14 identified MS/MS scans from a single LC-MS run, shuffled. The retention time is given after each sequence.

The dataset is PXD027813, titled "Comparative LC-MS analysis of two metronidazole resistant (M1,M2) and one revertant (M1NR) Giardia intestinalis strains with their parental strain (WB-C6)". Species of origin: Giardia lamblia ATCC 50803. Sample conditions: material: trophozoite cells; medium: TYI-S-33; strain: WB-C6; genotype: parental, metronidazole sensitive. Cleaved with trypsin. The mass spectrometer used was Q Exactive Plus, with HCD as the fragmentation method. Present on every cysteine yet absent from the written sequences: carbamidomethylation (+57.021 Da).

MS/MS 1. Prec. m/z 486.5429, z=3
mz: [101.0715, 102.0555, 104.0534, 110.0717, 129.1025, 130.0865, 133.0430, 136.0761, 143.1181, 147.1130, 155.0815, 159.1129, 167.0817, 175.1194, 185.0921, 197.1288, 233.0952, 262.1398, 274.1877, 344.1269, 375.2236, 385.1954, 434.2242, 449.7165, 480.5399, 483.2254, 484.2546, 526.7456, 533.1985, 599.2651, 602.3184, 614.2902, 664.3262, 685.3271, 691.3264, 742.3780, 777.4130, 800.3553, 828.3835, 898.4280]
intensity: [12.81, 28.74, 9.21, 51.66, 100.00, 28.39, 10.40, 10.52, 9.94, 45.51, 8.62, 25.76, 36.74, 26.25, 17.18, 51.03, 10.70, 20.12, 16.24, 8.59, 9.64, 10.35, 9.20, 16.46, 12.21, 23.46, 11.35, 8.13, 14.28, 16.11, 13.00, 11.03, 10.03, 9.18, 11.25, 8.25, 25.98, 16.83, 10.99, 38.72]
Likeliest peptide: EMTMHHNSDIDK (99%)
Peak assignments: 147.1130 y1+ | 262.1398 y2+ | 375.2236 y3+ | 691.3264 y6+ | 828.3835 y7+ | 483.2254 y8++ | 599.2651 y10++ | 129.1025 y1-H2O+ | 130.0865 y1-NH3+ | 344.1269 b3-H2O+ | 533.1985 b9-H2O++ | 102.0555 a1+ | 233.0952 a2+ | 480.5399 prec-H2O+++ | 104.0534 imm. M | 110.0717 imm. H
tR = 14.1 min

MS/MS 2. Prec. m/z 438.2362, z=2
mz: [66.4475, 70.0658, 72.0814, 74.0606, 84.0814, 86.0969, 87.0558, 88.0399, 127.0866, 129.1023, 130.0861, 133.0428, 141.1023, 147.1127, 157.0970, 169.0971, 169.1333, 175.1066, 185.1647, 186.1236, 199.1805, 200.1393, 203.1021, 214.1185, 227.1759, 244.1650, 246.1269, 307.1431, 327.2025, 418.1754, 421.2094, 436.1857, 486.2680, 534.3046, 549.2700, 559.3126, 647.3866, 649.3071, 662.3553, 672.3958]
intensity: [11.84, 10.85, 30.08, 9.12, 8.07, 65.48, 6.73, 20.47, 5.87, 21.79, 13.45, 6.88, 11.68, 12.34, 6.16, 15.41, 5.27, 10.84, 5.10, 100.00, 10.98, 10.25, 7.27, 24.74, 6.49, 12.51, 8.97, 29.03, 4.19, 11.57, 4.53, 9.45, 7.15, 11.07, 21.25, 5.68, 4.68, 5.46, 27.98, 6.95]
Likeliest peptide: NVILECK (99%)
Peak assignments: 147.1127 y1+ | 307.1431 y2+ | 436.1857 y3+ | 549.2700 y4+ | 662.3553 y5+ | 214.1185 b2+ | 327.2025 b3+ | 129.1023 y1-H2O+ | 130.0861 y1-NH3+ | 418.1754 y3-H2O+ | 87.0558 a1+ | 186.1236 a2+ | 199.1805 internal-IL-CO | 227.1759 internal-IL | 72.0814 imm. V | 84.0814 imm. K-NH3 | 86.0969 imm. L/I | 133.0428 imm. C(cam)
tR = 29.5 min

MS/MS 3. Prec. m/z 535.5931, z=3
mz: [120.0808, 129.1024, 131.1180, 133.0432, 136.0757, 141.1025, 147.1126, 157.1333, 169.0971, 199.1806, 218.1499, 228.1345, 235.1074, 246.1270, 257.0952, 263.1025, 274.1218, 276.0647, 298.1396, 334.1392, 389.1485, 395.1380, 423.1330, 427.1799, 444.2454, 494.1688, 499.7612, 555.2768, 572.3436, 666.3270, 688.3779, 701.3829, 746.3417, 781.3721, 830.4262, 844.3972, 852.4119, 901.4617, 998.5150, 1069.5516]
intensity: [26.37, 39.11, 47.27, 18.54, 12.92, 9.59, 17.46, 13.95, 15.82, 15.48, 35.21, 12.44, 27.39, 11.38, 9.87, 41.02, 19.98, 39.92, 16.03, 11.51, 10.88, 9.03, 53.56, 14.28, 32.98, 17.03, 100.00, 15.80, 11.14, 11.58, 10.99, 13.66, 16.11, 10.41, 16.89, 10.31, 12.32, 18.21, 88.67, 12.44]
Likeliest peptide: ICDFAPAEEKPEAK (99%)
Peak assignments: 147.1126 y1+ | 218.1499 y2+ | 444.2454 y4+ | 572.3436 y5+ | 701.3829 y6+ | 830.4262 y7+ | 901.4617 y8+ | 998.5150 y9+ | 499.7612 y9++ | 1069.5516 y10+ | 666.3270 y12++ | 746.3417 y13++ | 274.1218 b2+ | 389.1485 b3+ | 129.1024 y1-H2O+ | 246.1270 a2+ | 141.1025 internal-AP-CO | 169.0971 internal-AP | 235.1074 internal-DF-CO | 263.1025 internal-DF | 276.0647 internal-CD | 298.1396 internal-PAE | 334.1392 internal-DFA | 423.1330 internal-CDF | 427.1799 internal-PAEE | 494.1688 internal-CDFA | 555.2768 internal-PAEEK | 120.0808 imm. F | 133.0432 imm. C(cam)
tR = 37.8 min

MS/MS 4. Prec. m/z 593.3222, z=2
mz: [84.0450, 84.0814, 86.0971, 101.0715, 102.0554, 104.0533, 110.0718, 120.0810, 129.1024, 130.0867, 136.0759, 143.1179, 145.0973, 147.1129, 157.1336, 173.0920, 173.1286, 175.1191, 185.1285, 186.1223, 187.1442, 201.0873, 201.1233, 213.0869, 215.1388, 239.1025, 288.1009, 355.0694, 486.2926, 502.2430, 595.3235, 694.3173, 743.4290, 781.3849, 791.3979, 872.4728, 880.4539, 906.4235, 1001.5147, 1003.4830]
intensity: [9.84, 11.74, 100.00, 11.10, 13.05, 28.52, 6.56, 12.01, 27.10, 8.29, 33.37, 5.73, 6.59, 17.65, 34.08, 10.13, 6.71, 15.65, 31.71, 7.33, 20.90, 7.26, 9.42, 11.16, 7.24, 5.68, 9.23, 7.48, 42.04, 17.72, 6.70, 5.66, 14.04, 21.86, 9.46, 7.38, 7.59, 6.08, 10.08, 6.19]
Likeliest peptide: LAEESGIPLEK (99%)
Peak assignments: 147.1129 y1+ | 486.2926 y4+ | 743.4290 y7+ | 872.4728 y8+ | 1001.5147 y9+ | 185.1285 b2+ | 129.1024 y1-H2O+ | 130.0867 y1-NH3+ | 157.1336 a2+ | 173.0920 internal-AE-CO | 201.0873 internal-AE | 84.0450 imm. E-H2O | 84.0814 imm. K-NH3 | 86.0971 imm. L/I | 102.0554 imm. E
tR = 47.8 min

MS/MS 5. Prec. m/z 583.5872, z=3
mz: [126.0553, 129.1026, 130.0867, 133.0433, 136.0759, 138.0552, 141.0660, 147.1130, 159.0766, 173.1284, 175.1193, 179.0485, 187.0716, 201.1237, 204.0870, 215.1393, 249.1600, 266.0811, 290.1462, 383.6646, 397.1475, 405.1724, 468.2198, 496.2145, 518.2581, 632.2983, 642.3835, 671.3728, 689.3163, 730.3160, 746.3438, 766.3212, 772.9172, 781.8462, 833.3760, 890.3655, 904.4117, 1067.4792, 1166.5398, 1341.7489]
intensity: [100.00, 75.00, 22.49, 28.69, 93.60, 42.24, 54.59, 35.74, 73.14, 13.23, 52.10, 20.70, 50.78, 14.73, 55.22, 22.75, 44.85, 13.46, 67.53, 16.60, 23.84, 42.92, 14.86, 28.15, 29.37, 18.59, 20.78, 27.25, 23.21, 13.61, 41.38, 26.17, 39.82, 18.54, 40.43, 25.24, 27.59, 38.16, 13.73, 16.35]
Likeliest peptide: GEGDSHVYASGGNLDDR (99%)
Peak assignments: 175.1193 y1+ | 290.1462 y2+ | 405.1724 y3+ | 518.2581 y4+ | 632.2983 y5+ | 689.3163 y6+ | 746.3438 y7+ | 833.3760 y8+ | 904.4117 y9+ | 1067.4792 y10+ | 1166.5398 y11+ | 781.8462 y15++ | 187.0716 b2+ | 730.3160 b15++ | 159.0766 a2+ | 397.1475 internal-GDSH | 136.0759 imm. Y
tR = 31.7 min

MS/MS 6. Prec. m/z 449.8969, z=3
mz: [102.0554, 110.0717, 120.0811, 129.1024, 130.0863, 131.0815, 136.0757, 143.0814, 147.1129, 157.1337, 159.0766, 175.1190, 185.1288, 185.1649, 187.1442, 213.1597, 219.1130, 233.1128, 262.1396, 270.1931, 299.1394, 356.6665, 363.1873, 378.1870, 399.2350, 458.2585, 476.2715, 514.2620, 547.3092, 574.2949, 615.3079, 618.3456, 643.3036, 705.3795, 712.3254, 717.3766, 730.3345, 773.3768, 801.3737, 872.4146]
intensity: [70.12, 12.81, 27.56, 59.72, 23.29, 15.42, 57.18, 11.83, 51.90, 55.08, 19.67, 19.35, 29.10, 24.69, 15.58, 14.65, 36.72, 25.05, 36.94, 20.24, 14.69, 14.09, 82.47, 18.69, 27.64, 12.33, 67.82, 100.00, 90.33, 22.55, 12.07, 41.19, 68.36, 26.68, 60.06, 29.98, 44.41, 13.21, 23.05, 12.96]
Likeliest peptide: RLEDESAALTDK (99%)
Peak assignments: 147.1129 y1+ | 262.1396 y2+ | 363.1873 y3+ | 476.2715 y4+ | 547.3092 y5+ | 618.3456 y6+ | 705.3795 y7+ | 270.1931 b2+ | 399.2350 b3+ | 514.2620 b4+ | 643.3036 b5+ | 730.3345 b6+ | 801.3737 b7+ | 872.4146 b8+ | 129.1024 y1-H2O+ | 130.0863 y1-NH3+ | 458.2585 y4-H2O+ | 712.3254 b6-H2O+ | 356.6665 b6-H2O++ | 615.3079 a5+ | 773.3768 a7+ | 131.0815 internal-SA-CO | 143.0814 internal-AA | 157.1337 internal-AL-CO | 159.0766 internal-SA | 185.1288 internal-AL | 102.0554 imm. E
tR = 33.6 min

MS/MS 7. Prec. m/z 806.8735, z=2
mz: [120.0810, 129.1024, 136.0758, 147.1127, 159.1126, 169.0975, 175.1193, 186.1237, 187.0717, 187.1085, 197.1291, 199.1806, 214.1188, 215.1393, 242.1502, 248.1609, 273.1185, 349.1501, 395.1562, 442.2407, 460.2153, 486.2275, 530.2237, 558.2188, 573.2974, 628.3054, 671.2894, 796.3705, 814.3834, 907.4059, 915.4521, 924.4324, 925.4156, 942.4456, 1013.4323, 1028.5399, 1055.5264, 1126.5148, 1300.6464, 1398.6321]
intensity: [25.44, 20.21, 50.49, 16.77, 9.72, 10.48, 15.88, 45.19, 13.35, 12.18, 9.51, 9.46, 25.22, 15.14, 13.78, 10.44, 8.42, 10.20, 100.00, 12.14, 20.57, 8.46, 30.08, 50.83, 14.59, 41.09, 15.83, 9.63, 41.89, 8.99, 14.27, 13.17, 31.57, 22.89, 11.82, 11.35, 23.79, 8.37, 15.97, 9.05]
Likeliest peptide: [-17.0265]-QPADYLQWGEGHTK (99%)
Peak assignments: 147.1127 y1+ | 248.1609 y2+ | 442.2407 y4+ | 628.3054 y6+ | 814.3834 y7+ | 942.4456 y8+ | 1055.5264 y9+ | 395.1562 b4+ | 558.2188 b5+ | 129.1024 y1-H2O+ | 796.3705 y7-H2O+ | 924.4324 y8-H2O+ | 925.4156 y8-NH3+ | 530.2237 a5+ | 169.0975 internal-PA | 187.0717 internal-AD | 242.1502 internal-LQ | 136.0758 imm. Y
tR = 73.9 min

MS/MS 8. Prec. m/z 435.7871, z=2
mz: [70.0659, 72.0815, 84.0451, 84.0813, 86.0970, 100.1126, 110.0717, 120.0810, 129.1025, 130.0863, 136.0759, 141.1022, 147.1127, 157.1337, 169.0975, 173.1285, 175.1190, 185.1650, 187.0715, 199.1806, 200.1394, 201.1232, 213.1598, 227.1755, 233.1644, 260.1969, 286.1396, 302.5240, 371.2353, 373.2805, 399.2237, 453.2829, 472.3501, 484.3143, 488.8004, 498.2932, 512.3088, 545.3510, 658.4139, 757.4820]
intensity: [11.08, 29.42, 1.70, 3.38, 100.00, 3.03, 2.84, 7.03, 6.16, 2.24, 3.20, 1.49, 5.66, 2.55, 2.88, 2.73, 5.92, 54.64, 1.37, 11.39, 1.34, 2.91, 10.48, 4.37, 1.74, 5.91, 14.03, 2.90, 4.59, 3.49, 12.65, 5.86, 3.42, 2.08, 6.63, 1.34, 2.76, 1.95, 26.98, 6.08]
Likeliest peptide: LVGEVLIK (99%)
Peak assignments: 147.1127 y1+ | 260.1969 y2+ | 373.2805 y3+ | 472.3501 y4+ | 658.4139 y6+ | 757.4820 y7+ | 213.1598 b2+ | 399.2237 b4+ | 498.2932 b5+ | 129.1025 y1-H2O+ | 130.0863 y1-NH3+ | 185.1650 a2+ | 187.0715 internal-GE | 199.1806 internal-LI-CO | 227.1755 internal-LI | 286.1396 internal-VGE | 72.0815 imm. V | 84.0451 imm. E-H2O | 84.0813 imm. K-NH3 | 86.0970 imm. L/I
tR = 53.3 min

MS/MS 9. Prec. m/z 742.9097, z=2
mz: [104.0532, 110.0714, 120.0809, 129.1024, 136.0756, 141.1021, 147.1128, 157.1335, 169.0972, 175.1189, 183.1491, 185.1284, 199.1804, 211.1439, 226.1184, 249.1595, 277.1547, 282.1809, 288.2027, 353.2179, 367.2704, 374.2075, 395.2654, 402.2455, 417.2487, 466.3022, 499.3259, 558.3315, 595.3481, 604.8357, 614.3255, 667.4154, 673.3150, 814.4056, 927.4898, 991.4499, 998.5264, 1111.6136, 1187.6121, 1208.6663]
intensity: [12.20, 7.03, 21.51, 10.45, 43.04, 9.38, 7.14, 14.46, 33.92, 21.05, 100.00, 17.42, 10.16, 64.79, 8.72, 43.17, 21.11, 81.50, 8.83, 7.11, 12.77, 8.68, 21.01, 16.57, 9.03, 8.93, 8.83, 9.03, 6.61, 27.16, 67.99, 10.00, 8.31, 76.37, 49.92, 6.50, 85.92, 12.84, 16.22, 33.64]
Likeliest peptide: YLPIALAEPDNLR (99%)
Peak assignments: 175.1189 y1+ | 288.2027 y2+ | 402.2455 y3+ | 614.3255 y5+ | 814.4056 y7+ | 927.4898 y8+ | 998.5264 y9+ | 1111.6136 y10+ | 1208.6663 y11+ | 604.8357 y11++ | 277.1547 b2+ | 374.2075 b3+ | 558.3315 b5+ | 249.1595 a2+ | 157.1335 internal-IA-CO | 183.1491 internal-LP-CO | 185.1284 internal-IA | 211.1439 internal-LP | 282.1809 internal-PIA | 395.2654 internal-LPIA | 466.3022 internal-PIALA | 595.3481 internal-PIALAE | 136.0756 imm. Y
tR = 81.6 min

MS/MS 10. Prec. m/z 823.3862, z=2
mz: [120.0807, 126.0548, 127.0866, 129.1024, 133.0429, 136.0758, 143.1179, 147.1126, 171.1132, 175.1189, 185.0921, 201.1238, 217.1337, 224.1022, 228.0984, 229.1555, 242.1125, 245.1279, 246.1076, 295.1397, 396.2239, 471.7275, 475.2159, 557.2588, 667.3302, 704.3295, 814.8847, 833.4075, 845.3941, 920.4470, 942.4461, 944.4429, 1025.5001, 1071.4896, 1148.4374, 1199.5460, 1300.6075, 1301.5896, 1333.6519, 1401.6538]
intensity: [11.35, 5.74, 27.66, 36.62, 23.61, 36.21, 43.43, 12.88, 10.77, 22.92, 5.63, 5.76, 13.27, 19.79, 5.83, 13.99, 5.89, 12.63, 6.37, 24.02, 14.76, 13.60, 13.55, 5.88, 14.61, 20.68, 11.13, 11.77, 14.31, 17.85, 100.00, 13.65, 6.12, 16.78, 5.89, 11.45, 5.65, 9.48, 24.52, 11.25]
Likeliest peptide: FPTTQEPPENQAMR (99%)
Peak assignments: 175.1189 y1+ | 845.3941 y7+ | 942.4461 y8+ | 471.7275 y8++ | 1071.4896 y9+ | 1199.5460 y10+ | 1300.6075 y11+ | 1401.6538 y12+ | 245.1279 b2+ | 704.3295 b6+ | 217.1337 a2+ | 557.2588 internal-PTTQE | 120.0807 imm. F
tR = 45.2 min

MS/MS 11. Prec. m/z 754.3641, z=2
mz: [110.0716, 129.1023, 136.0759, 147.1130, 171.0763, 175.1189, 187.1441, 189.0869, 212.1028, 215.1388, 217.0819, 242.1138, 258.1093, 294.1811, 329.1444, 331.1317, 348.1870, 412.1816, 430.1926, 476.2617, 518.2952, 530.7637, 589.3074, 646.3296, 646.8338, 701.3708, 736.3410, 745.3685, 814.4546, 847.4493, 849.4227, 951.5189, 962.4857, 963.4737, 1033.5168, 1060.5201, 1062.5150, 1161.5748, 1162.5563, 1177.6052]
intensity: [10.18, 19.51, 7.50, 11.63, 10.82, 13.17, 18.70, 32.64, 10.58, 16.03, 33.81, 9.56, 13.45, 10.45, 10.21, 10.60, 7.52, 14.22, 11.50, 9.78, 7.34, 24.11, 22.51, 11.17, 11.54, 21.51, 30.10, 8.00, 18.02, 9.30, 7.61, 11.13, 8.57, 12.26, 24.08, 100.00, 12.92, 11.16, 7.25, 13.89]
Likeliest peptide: STSATPNLGGQSTMR (99%)
Peak assignments: 175.1189 y1+ | 736.3410 y7+ | 849.4227 y8+ | 963.4737 y9+ | 1060.5201 y10+ | 530.7637 y10++ | 1161.5748 y11+ | 189.0869 b2+ | 171.0763 b2-H2O+ | 258.1093 b3-H2O+ | 329.1444 b4-H2O+ | 430.1926 b5-H2O+ | 212.1028 internal-PN
tR = 36.4 min

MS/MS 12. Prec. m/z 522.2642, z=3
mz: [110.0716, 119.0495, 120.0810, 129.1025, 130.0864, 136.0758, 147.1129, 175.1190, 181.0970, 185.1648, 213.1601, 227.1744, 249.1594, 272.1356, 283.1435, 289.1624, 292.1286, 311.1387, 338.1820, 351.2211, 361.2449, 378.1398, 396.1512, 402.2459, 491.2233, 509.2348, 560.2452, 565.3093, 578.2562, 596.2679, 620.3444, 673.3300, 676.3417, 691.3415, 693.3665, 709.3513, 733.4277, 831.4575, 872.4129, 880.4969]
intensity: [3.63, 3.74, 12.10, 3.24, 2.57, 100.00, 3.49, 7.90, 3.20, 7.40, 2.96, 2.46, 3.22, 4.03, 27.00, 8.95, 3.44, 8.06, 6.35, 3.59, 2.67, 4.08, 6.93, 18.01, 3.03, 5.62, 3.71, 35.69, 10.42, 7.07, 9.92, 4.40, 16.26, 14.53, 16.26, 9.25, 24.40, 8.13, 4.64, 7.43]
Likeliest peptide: EEHISLYQYLNR (99%)
Peak assignments: 175.1190 y1+ | 289.1624 y2+ | 402.2459 y3+ | 565.3093 y4+ | 693.3665 y5+ | 396.1512 b3+ | 509.2348 b4+ | 596.2679 b5+ | 709.3513 b6+ | 872.4129 b7+ | 272.1356 y2-NH3+ | 676.3417 y5-NH3+ | 378.1398 b3-H2O+ | 491.2233 b4-H2O+ | 578.2562 b5-H2O+ | 691.3415 b6-H2O+ | 292.1286 internal-YQ | 338.1820 internal-HIS | 110.0716 imm. H | 136.0758 imm. Y
tR = 69.0 min

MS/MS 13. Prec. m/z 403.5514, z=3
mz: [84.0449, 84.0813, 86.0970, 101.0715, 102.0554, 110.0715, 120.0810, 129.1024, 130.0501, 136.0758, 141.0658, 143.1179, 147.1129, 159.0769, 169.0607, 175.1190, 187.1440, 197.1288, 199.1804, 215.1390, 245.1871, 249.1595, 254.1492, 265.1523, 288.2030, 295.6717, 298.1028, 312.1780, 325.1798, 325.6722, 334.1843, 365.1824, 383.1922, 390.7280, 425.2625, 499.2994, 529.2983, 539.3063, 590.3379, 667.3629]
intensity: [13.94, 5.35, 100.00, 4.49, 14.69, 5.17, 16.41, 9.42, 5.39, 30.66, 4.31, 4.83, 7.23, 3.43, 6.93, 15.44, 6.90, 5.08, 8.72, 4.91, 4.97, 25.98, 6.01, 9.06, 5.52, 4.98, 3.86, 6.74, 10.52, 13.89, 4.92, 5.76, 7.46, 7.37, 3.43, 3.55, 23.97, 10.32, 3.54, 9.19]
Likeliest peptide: EGELIQNIHR (99%)
Peak assignments: 175.1190 y1+ | 312.1780 y2+ | 425.2625 y3+ | 539.3063 y4+ | 667.3629 y5+ | 334.1843 y5++ | 390.7280 y6++ | 325.6722 y5-NH3++ | 169.0607 b2-H2O+ | 298.1028 b3-H2O+ | 102.0554 a1+ | 159.0769 a2+ | 84.0449 imm. E-H2O | 86.0970 imm. L/I | 101.0715 imm. Q | 110.0715 imm. H
tR = 38.3 min

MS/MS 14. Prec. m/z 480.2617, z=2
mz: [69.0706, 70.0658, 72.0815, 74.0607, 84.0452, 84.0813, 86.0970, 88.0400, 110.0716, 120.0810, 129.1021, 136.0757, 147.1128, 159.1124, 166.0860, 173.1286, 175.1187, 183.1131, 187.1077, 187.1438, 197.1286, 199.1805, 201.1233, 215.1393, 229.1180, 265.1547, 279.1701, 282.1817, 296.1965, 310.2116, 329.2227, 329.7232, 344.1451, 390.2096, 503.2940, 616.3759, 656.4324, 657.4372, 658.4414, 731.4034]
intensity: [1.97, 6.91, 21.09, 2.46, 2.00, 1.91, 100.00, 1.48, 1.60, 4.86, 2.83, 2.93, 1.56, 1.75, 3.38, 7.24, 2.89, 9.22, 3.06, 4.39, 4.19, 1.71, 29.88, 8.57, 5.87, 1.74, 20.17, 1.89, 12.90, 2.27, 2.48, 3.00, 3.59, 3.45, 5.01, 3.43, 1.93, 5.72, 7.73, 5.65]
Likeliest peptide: DLDLLTNR (99%)
Peak assignments: 175.1187 y1+ | 390.2096 y3+ | 503.2940 y4+ | 616.3759 y5+ | 731.4034 y6+ | 229.1180 b2+ | 344.1451 b3+ | 88.0400 a1+ | 201.1233 a2+ | 187.1438 internal-LT-CO | 197.1286 internal-LT-H2O | 215.1393 internal-LT | 74.0607 imm. T | 86.0970 imm. L/I
tR = 63.4 min